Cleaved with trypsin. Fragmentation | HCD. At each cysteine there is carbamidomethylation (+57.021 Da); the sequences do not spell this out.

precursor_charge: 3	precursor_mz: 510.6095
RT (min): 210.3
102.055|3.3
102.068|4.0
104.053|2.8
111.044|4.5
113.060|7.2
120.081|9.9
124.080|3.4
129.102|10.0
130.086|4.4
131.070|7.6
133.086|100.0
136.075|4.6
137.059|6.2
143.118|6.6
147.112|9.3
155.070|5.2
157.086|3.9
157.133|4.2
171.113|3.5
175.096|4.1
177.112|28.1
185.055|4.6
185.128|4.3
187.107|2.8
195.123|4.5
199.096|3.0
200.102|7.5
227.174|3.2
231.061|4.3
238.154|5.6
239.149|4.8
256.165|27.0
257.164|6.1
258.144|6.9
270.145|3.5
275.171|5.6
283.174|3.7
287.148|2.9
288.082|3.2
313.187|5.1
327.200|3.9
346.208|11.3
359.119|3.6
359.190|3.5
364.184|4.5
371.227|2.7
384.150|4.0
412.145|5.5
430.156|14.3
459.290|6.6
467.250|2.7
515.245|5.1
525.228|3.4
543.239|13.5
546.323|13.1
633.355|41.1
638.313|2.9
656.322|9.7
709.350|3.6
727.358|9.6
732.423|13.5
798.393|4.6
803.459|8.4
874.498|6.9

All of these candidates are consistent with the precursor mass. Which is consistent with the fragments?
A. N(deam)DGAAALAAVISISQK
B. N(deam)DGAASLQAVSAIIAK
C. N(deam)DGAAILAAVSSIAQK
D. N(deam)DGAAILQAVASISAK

Choice C (N(deam)DGAAILAAVSSIAQK). The b and y ions that match come to 6 for A, 5 for B, 17 for C and 8 for D.

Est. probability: 99%
Fragment ions:
129.102	y1-H2O
130.086	y1-NH3
147.112	y1
200.102	int(GAA)
231.061	b2
256.165	int(AAI)
258.144	y2-NH3
275.171	y2
288.082	b3
313.187	int(IAQ)
346.208	y3
359.119	b4
359.190	int(SSIA)
412.145	b5-H2O
430.156	b5
459.290	y4
515.245	a6
525.228	b6-H2O
543.239	b6
546.323	y5
633.355	y6
638.313	b7-H2O
656.322	b7
709.350	b8-H2O
727.358	b8
732.423	y7
798.393	b9
803.459	y8
874.498	y9